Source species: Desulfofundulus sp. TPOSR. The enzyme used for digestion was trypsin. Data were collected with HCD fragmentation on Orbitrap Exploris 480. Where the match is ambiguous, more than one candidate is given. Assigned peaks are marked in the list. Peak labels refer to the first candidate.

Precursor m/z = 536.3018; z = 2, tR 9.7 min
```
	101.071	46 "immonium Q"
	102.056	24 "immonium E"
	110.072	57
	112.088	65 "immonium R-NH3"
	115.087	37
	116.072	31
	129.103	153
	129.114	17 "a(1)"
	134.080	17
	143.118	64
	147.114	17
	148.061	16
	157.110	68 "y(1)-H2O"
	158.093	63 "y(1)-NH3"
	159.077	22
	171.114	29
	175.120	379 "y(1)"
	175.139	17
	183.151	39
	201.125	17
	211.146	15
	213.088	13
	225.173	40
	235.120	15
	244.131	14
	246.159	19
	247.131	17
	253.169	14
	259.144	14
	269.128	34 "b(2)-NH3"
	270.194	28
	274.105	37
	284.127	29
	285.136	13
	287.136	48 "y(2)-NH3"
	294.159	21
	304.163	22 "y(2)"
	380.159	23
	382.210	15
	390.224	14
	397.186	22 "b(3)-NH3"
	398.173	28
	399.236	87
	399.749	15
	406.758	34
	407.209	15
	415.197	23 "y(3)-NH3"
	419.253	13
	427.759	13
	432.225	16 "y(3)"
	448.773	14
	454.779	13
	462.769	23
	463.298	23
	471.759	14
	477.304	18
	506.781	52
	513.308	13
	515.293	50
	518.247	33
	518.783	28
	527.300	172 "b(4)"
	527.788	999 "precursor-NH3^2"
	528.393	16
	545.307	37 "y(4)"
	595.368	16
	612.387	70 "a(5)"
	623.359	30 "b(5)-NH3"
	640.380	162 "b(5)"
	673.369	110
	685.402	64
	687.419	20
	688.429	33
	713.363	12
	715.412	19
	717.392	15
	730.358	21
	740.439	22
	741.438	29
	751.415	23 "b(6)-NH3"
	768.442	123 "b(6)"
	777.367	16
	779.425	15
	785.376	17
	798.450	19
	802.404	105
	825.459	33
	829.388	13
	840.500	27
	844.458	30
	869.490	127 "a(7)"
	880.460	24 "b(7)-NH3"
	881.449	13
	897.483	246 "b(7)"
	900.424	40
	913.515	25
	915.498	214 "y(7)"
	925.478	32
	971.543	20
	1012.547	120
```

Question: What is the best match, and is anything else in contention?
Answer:
1. REQLIQER (prob. 90%)
2. RELQIQER (prob. 5%)
The order of two neighbouring residues is in doubt.

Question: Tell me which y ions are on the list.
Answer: y1, y2, y3, y4 and y7.